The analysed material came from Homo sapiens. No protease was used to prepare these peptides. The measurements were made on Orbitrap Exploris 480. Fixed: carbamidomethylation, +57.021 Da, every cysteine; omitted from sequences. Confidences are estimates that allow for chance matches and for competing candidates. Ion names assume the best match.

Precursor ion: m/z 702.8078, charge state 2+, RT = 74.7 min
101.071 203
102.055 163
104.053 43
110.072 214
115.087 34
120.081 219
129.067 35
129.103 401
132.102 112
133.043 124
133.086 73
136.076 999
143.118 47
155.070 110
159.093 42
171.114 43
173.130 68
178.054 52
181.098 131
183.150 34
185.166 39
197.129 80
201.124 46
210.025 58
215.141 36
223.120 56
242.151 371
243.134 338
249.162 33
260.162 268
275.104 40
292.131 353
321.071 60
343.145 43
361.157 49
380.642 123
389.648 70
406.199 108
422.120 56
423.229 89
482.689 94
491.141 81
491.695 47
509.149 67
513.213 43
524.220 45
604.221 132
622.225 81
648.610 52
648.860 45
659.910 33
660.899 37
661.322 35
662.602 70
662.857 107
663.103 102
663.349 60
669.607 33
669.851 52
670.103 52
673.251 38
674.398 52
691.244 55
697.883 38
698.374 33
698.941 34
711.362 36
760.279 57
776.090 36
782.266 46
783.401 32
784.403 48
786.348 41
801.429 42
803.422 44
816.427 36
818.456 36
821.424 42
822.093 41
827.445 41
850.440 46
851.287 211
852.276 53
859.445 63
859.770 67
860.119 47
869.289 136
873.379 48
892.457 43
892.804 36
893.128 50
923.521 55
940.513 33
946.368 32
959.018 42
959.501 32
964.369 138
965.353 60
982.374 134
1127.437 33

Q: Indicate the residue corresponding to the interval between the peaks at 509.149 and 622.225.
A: The spacing comes out at 113.076. That corresponds to leucine or isoleucine (L/I), residue mass 113.084.

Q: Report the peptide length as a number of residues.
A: It has 11 residues.

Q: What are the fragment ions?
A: y(1) +L 132.102, y(2) +Q 260.162, y(3) +Y 423.229, b(2) +CC 321.071, b(3) +T 422.120, b(4) +S 509.149, b(5) +I 622.225, b(6) +C 782.266, b(7) +S 869.289, b(8) +L 982.374, y(2)-H2O 242.151, y(2)-NH3 243.134, y(3)-NH3 406.199, b(4)-H2O 491.141, b(5)-H2O 604.221, b(7)-H2O 851.287, b(8)-H2O 964.369, b(9)-H2O 1127.437, a(1) 133.043, internal-SIC-H2O 343.145, internal-SIC 361.157, internal-CSLY 524.220, immonium Q 101.071, immonium Y 136.076

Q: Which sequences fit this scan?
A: CCTSICSLYQL, very likely, 90%

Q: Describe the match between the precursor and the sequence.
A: The error is +9.0 ppm, given a calculated m/z of 702.8014.

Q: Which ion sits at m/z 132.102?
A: m/z 132.102 is y(1): the last residue (L), charge 1+.

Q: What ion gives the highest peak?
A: m/z 136.076: immonium Y, the immonium ion of tyrosine.

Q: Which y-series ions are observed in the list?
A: y1, y2 and y3.